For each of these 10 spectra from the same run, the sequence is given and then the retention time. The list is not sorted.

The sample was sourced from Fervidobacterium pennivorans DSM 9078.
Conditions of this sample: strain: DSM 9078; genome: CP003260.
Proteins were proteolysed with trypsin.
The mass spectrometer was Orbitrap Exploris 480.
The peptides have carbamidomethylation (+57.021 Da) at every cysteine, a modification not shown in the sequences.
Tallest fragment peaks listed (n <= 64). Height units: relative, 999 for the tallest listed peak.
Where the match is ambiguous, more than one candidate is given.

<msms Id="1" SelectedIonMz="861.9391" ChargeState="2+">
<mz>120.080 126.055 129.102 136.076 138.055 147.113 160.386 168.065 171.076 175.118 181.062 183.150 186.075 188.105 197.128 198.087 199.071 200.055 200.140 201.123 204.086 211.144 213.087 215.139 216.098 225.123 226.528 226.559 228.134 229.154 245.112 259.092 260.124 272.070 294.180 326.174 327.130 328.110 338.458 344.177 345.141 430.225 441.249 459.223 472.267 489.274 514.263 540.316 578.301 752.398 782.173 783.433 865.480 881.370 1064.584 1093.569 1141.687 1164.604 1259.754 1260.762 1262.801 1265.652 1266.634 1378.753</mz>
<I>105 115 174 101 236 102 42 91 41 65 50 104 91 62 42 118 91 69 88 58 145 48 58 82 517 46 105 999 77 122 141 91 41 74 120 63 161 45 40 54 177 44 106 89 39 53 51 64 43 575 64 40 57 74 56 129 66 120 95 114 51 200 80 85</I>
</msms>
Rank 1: NTEITANNIPDVFFK, 99%
Fragment ions:
mz,ion
752.40,y6+
216.10,b2+
1265.65,y11+
345.14,b3+
129.10,y1-H2O+
327.13,b3-H2O+
1093.57,y9+
294.18,y2+
1164.60,y10+
198.09,b2-H2O+
441.25,y3+
120.08,imm. F
147.11,y1+
199.07,b2-NH3+
459.22,int. PDVF
540.32,y4+
326.17,int. IPD
188.11,a2+
865.48,y7+
328.11,b3-NH3+
RT (min): 86.9

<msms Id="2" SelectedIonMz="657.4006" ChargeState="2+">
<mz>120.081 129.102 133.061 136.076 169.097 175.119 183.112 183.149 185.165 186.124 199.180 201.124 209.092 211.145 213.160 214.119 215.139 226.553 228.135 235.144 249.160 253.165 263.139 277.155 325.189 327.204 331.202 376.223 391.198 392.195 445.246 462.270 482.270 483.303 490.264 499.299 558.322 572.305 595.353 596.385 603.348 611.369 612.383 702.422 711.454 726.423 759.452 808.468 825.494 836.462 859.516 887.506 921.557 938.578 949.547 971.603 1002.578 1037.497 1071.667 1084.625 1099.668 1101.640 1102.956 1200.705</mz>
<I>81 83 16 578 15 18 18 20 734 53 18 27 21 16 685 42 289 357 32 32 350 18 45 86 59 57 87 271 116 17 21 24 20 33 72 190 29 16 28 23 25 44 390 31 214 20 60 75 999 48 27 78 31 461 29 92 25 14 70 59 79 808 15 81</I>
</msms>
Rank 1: IVYINVIRQPV, 99%
Fragment ions:
mz,ion
825.49,y7+
1101.64,y9+
185.17,a2+
213.16,b2+
136.08,imm. Y
938.58,y8+
612.38,y5+
249.16,int. YI-CO
215.14,y2+
376.22,b3+
711.45,y6+
499.30,y4+
391.20,int. YIN
971.60,b8+
277.16,int. YI
1200.71,y10+
1099.67,b9+
808.47,y7-NH3+
490.26,int. VYIN
1071.67,a9+
325.19,y3-H2O+
327.20,int. INV
186.12,int. NV-CO
263.14,int. VY
214.12,int. NV
483.30,int. NVIR
228.14,int. IN
235.14,int. VY-CO
921.56,y8-NH3+
702.42,b6+
595.35,y5-NH3+
603.35,b5+
482.27,y4-NH3+
RT (min): 72.8

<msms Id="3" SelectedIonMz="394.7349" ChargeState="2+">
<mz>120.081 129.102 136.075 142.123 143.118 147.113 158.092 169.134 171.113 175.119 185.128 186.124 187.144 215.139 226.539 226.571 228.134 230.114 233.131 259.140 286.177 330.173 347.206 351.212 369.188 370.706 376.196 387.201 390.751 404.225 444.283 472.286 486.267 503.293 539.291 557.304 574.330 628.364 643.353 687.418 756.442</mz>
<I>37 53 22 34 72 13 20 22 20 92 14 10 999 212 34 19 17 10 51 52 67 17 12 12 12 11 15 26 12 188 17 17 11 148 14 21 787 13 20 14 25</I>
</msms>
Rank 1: TIAVGATR, 99%
Fragment ions:
mz,ion
187.14,a2+
574.33,y6+
215.14,b2+
404.23,y4+
503.29,y5+
175.12,y1+
143.12,int. AV-CO
286.18,b3+
259.14,y2-NH3+
387.20,y4-NH3+
557.30,y6-NH3+
158.09,y1-NH3+
171.11,int. AV
330.17,y3-NH3+
228.13,int. AVG
687.42,y7+
185.13,int. IA
347.21,y3+
486.27,y5-NH3+
230.11,int. GAT
RT (min): 20.6

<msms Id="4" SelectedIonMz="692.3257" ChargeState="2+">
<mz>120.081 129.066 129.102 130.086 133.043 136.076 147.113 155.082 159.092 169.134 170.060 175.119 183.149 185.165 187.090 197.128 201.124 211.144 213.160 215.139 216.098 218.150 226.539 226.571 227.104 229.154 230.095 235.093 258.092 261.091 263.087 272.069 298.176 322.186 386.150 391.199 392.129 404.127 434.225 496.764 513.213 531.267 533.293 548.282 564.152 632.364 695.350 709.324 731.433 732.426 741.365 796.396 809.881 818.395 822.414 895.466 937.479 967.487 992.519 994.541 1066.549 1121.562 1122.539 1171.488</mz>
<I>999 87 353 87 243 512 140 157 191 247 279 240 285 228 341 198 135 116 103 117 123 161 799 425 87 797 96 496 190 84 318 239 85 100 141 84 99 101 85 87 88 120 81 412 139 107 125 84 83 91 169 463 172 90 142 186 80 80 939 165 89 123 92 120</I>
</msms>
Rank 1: MMEPVTFPEFR, 99%
Fragment ions:
mz,ion
120.08,imm. F
992.52,y8+
235.09,a2+
796.40,y6+
548.28,y4+
263.09,b2+
175.12,y1+
895.47,y7+
695.35,y5+
1121.56,y9+
322.19,y2+
392.13,b3+
496.76,y8++
298.18,int. PVT
RT (min): 82.0

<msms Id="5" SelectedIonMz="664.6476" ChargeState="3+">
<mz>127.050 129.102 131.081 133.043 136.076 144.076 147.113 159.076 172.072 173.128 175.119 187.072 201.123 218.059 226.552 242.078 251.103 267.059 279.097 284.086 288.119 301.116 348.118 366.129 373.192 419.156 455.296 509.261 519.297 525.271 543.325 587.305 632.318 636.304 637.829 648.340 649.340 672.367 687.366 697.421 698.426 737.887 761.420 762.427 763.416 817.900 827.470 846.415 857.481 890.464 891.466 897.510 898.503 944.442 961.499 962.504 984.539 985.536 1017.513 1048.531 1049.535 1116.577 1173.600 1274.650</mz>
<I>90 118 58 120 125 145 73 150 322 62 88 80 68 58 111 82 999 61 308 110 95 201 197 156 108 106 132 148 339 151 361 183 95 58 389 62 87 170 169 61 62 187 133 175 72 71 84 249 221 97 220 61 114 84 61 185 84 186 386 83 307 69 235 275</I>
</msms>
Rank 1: NGEGCTVTGVCGKEPTVAR, 99%
Fragment ions:
mz,ion
637.83,y12++
1017.51,y9+
543.33,y5+
172.07,b2+
1274.65,y12+
846.42,y16++
1173.60,y11+
857.48,y8+
301.12,b3+
737.89,y14++
587.31,y11++
672.37,y6+
687.37,y13++
509.26,y9++
144.08,a2+
133.04,imm. C(cam)
284.09,b3-NH3+
175.12,y1+
817.90,y15++
1116.58,y10+
RT (min): 28.7

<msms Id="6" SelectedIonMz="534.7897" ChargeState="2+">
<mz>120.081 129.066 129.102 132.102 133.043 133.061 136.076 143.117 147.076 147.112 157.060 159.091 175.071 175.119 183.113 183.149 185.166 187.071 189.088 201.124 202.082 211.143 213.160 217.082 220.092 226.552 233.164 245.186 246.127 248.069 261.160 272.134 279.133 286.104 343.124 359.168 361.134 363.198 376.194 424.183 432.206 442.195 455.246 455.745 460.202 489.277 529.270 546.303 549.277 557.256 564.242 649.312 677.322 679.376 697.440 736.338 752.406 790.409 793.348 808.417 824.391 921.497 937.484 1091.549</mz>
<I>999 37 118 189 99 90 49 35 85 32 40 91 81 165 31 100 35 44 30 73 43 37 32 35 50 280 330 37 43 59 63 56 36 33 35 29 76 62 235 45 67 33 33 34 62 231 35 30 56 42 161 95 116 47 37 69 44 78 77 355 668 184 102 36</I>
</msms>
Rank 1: FLERYDLL, 99%
Fragment ions:
mz,ion
120.08,imm. F
824.39,b6+
808.42,y6+
233.16,a2+
132.10,y1+
921.50,y7+
564.24,int. ERYD
937.48,b7+
790.41,y6-H2O+
261.16,b2+
136.08,imm. Y
679.38,y5+
245.19,y2+
546.30,b4+
RT (min): 78.7

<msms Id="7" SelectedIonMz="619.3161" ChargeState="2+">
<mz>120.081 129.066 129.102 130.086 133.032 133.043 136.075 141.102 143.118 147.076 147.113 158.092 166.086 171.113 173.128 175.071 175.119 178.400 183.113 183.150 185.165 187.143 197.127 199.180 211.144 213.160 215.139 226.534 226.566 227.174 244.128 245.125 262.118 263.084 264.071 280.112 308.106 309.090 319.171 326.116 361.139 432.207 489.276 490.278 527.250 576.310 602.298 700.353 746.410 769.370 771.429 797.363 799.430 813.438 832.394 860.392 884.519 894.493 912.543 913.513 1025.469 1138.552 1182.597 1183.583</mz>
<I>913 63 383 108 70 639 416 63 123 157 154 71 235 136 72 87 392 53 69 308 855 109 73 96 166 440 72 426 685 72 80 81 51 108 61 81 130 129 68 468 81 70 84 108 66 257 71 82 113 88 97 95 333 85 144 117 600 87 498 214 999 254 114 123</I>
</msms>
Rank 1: VLLDRDSICF, 99%
Fragment ions:
mz,ion
1025.47,y8+
120.08,imm. F
185.17,a2+
133.04,imm. C(cam)
326.12,y2+
213.16,b2+
799.43,b7+
1138.55,y9+
166.09,y1+
308.11,y2-H2O+
771.43,a7+
797.36,y6+
RT (min): 76.2

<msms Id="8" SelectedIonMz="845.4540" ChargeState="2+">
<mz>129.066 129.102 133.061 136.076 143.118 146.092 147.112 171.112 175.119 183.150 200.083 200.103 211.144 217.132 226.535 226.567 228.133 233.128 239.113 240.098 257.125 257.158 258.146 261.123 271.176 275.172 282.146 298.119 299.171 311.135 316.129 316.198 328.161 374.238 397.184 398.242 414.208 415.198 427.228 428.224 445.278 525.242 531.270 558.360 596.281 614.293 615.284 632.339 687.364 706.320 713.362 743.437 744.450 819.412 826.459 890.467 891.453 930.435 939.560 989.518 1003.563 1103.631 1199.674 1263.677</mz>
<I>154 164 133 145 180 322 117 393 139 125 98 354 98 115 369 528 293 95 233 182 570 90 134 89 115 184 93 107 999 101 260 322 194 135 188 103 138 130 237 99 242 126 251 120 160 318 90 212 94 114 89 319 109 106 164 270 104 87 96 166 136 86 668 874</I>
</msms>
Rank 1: VAQQPYLM(+15.99)GQLAVQK, 99%
Fragment ions:
mz,ion
299.17,b3+
1263.68,y11+
1199.67,y11-CH4SO+
171.11,b2+
743.44,y7+
890.47,y8+
445.28,y4+
427.23,b4+
632.34,y11++
328.16,int. AQQ
275.17,y2+
143.12,a2+
129.10,y1-H2O+
136.08,imm. Y
1003.56,y9+
374.24,y3+
258.15,y2-NH3+
558.36,y5+
147.11,y1+
271.18,a3+
706.32,int. PYLM(+15.99)GQ
939.56,y9-CH4SO+
282.15,b3-NH3+
257.16,y2-H2O+
930.44,b8-NH3+
RT (min): 51.4

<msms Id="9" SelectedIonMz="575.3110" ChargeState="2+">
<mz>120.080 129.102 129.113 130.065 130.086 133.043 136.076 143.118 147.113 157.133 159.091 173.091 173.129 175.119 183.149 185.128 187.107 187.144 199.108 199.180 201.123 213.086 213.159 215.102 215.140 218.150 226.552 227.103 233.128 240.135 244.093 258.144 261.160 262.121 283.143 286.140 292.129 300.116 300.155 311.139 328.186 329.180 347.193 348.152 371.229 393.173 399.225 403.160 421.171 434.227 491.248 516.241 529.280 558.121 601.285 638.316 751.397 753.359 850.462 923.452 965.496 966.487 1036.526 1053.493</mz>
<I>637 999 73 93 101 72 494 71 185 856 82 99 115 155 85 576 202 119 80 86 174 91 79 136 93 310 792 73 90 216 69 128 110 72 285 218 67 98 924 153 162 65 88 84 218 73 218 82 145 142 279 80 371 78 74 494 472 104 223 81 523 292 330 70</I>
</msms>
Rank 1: LADVLFGSEKA, 99%
Fragment ions:
mz,ion
300.16,b3+
157.13,a2+
120.08,imm. F
185.13,b2+
965.50,y9+
638.32,y6+
751.40,y7+
1036.53,y10+
218.15,y2+
491.25,y5+
850.46,y8+
399.23,b4+
371.23,a4+
286.14,int. ADV
240.14,int. EK-H2O
187.11,int. DV-CO
201.12,y2-NH3+
328.19,int. DVL
421.17,int. FGSE
434.23,y4+
215.10,int. DV
258.14,int. EK
261.16,int. LF
347.19,y3+
213.16,int. VL
292.13,int. FGS
329.18,y3-H2O+
RT (min): 64.2

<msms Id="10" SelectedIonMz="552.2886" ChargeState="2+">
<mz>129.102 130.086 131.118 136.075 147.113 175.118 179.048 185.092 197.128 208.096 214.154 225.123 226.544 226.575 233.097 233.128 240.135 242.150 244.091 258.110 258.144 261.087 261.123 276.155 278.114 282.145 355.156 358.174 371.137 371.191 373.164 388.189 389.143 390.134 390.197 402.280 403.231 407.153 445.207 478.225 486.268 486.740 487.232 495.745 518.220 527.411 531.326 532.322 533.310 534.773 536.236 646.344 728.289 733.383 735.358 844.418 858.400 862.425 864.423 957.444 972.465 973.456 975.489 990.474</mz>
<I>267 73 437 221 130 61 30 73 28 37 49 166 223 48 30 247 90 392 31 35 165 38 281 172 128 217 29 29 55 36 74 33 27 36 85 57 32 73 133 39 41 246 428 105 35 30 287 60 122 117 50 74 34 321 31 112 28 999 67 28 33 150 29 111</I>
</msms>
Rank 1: LQESDERVK, 99%
Fragment ions:
mz,ion
862.43,y7+
487.23,y8-NH3++
242.15,b2+
733.38,y6+
531.33,y4+
129.10,y1-H2O+
486.74,y8-H2O++
225.12,b2-NH3+
973.46,y8-NH3+
147.11,y1+
844.42,y7-H2O+
990.47,y8+
495.75,y8++
646.34,y5+
130.09,y1-NH3+
402.28,y3+
214.15,a2+
371.19,b3+
258.11,int. QE
972.47,y8-H2O+
858.40,b7+
RT (min): 18.4